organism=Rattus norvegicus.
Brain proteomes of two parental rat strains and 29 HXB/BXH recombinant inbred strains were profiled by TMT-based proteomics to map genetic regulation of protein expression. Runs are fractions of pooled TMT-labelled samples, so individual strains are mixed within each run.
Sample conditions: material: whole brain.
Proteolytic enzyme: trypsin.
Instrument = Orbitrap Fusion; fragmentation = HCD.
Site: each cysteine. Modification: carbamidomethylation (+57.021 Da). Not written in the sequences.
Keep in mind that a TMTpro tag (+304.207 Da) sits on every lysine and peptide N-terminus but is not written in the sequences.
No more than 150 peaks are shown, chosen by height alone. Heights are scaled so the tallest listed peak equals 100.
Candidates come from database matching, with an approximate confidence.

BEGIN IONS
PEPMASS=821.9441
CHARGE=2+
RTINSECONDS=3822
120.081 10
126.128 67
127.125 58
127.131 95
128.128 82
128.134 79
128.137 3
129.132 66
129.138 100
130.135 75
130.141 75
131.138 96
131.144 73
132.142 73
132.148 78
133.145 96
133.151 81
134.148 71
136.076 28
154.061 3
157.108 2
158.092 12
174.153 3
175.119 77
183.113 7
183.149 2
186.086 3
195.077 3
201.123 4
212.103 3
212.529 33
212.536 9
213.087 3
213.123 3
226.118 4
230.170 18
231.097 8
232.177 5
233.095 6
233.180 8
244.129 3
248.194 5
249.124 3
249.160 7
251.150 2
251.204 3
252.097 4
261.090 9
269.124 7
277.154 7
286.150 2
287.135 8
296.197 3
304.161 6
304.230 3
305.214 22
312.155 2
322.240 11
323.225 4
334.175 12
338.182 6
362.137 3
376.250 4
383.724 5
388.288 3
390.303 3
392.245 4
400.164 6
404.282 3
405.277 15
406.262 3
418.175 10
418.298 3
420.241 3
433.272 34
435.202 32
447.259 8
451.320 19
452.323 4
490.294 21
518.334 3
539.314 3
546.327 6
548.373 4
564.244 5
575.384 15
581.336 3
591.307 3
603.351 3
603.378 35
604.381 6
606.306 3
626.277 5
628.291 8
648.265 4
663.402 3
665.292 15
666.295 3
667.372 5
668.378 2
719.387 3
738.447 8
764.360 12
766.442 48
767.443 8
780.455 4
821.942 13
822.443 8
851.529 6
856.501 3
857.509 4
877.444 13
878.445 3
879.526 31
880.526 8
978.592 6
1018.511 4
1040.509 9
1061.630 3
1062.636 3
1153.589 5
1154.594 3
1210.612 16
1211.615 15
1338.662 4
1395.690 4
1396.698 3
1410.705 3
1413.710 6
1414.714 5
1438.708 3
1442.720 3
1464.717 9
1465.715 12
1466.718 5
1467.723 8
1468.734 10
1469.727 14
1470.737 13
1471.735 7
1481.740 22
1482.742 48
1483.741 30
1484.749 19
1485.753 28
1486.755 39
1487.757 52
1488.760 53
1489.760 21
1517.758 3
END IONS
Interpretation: QGLYLVTEMER
Match probability: 0.99
Close rivals: none close
Precursor mass error: +1.0 ppm
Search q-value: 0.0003
Protein: NBAS subunit of NRZ tethering complex (Nbas, F1M0U5)
Protein positions: 525-535
Taxon: Rattus norvegicus
Assigned peaks:
175.119 → y(1)+
304.161 → y(2)+
435.202 → y(3)+
564.244 → y(4)+
665.292 → y(5)+
764.360 → y(6)+
877.444 → y(7)+
1040.509 → y(8)+
1153.589 → y(9)+
1210.612 → y(10)+
433.272 → b(1)+
490.294 → b(2)+
603.378 → b(3)+
766.442 → b(4)+
879.526 → b(5)+
978.592 → b(6)+
157.108 → y(1)-H2O+
158.092 → y(1)-NH3+
286.150 → y(2)-H2O+
287.135 → y(2)-NH3+
418.175 → y(3)-NH3+
648.265 → y(5)-NH3+
1061.630 → b(7)-H2O+
405.277 → a(1)+
575.384 → a(3)+
738.447 → a(4)+
851.529 → a(5)+
821.942 → precursor++
183.113 → internal-VT-H2O
201.123 → internal-VT
213.087 → internal-TE-H2O
231.097 → internal-TE
233.095 → internal-EM-CO
249.160 → internal-LY-CO
261.090 → internal-EM
277.154 → internal-LY
334.175 → internal-GLY
362.137 → internal-TEM
447.259 → internal-GLYL
136.076 → Imm-Y
305.214 → whole tag
126.128 → reporter
127.125 → reporter
127.131 → reporter
128.128 → reporter
128.134 → reporter
128.137 → reporter
129.132 → reporter
129.138 → reporter
130.135 → reporter
130.141 → reporter
131.138 → reporter
131.144 → reporter
132.142 → reporter
132.148 → reporter
133.145 → reporter
133.151 → reporter
134.148 → reporter
604.381 → b(3)+ isotope
666.295 → y(5)+ isotope
767.443 → b(4)+ isotope
822.443 → precursor++ isotope
878.445 → y(7)+ isotope
880.526 → b(5)+ isotope
1062.636 → b(7)-H2O+ isotope
1154.594 → y(9)+ isotope
1211.615 → y(10)+ isotope